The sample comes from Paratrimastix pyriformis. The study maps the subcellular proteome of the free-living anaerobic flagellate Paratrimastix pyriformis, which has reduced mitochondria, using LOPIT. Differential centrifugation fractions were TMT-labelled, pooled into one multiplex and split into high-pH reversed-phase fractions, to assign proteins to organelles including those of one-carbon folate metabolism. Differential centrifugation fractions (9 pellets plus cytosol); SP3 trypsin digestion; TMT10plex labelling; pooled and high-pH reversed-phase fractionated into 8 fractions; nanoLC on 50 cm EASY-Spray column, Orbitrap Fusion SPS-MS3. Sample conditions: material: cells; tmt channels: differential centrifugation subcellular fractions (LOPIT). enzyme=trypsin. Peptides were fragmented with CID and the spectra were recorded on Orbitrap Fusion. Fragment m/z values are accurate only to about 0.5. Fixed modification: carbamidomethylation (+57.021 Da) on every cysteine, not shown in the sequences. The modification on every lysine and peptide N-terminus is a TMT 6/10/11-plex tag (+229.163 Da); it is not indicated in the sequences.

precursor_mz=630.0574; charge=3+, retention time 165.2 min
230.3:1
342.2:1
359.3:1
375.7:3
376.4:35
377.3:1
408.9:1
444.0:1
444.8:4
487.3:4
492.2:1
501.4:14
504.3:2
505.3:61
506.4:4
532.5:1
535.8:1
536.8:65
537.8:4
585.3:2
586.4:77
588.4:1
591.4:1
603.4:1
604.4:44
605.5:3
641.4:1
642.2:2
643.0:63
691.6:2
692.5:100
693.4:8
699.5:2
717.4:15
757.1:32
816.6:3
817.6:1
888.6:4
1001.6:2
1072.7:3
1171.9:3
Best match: FLTPEALAVLVEK
P(correct): 99%
Mods: only the fixed ones; Molecular formula: C84[13C]8H152N16[15N]2O23; Precursor mass error: +0.9 ppm; Backbone bonds with an ion: 8 of 12; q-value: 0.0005; Precursor neutral mass: 1887.150 Da; Order not fixed by the main ion series: F1-T3, P4-A6
Peaks accounted for: 376.4: y1, 505.3: y2, 604.4: y3, 717.4: y4, 816.6: y5, 591.4: b3, 888.6: b6, 1001.6: b7, 1072.7: b8, 1171.9: b9, 586.4: b9(2+), 643.0: b10(2+), 692.5: b11(2+), 487.3: y2-H2O, 699.5: y4-H2O, 536.8: b8(2+) or y8(2+), 506.4: y2 M+1, 605.5: y3 M+1